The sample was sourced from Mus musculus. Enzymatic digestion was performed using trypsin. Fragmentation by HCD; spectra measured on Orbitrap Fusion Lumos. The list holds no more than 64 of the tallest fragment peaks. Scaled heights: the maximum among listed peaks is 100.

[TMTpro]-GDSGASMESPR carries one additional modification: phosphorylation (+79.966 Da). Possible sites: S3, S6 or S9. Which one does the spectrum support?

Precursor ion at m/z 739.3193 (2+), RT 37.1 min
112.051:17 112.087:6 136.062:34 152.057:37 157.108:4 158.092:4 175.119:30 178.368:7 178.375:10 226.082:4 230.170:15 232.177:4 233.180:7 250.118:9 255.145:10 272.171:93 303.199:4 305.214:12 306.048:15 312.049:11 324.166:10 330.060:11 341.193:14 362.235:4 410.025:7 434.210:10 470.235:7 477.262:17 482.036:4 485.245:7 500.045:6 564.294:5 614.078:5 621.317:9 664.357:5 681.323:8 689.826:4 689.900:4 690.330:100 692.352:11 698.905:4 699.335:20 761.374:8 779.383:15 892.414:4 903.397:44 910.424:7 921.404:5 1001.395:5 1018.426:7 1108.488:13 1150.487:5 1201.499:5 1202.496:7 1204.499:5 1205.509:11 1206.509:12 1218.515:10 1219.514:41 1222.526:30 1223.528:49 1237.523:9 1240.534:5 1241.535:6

The peptide is [TMTpro]-GDSGASMES[Phospho]PR, with the modification on S9. Placement on S9 fits b6 at 779.383 and b7 at 910.424; placement on S6 does not. Compatible with b4 at 621.317, b5 at 692.352 and b6 at 779.383: S9. Not compatible: S3.

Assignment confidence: 0.99
Explained peaks: 112.09 = immonium R-17 | 157.11 = y1-18 | 158.09 = y1-17 | 175.12 = y1 | 255.15 = y2-17 | 272.17 = y2 | 305.21 = cleaved tag | 341.19 = y3-98 | 362.24 = b1 | 470.24 = y4-98 | 477.26 = b2 | 564.29 = b3 | 621.32 = b4 | 664.36 = a5 | 690.33 = parent-98(2+) | 692.35 = b5 | 761.37 = b6-18 | 779.38 = b6 | 892.41 = b7-18 | 903.40 = y9-98 | 910.42 = b7 | 1018.43 = y10-98 | 1108.49 = b9-98